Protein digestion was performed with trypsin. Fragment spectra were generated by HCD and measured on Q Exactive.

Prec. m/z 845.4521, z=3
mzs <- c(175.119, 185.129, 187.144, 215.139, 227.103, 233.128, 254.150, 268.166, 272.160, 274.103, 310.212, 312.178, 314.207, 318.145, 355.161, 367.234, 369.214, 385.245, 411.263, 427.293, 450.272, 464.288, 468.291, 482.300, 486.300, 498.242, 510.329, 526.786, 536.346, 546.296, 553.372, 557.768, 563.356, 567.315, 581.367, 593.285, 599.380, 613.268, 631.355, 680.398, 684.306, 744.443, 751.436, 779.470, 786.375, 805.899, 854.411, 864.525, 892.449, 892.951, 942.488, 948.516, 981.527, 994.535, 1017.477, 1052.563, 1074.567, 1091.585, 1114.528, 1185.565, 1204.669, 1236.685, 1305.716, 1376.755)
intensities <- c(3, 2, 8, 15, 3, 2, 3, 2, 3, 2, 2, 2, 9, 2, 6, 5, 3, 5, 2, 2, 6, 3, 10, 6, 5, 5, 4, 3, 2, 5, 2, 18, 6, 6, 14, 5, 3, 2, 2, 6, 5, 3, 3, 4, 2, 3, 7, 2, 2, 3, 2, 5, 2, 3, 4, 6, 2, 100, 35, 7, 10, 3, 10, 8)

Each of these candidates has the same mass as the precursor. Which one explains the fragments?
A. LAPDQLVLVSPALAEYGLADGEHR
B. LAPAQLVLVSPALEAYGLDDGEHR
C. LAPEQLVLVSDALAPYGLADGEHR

Which one? C, LAPEQLVLVSDALAPYGLADGEHR.

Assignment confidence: 0.99
Marked peaks:
y1: 175.119
b2: 185.129
SDA internal: 274.103
y2: 312.178
PYG internal: 318.145
PEQ internal: 355.161
y4: 498.242
y10++: 557.768
PEQLV internal: 567.315
y11++: 593.285
y5: 613.268
PEQLVL internal: 680.398
y6: 684.306
b7: 751.436
y15++: 786.375
y8: 854.411
b8: 864.525
y17++: 892.449
y17++ M+1: 892.951
y9: 1017.477
y10: 1114.528
y11: 1185.565
b12: 1236.685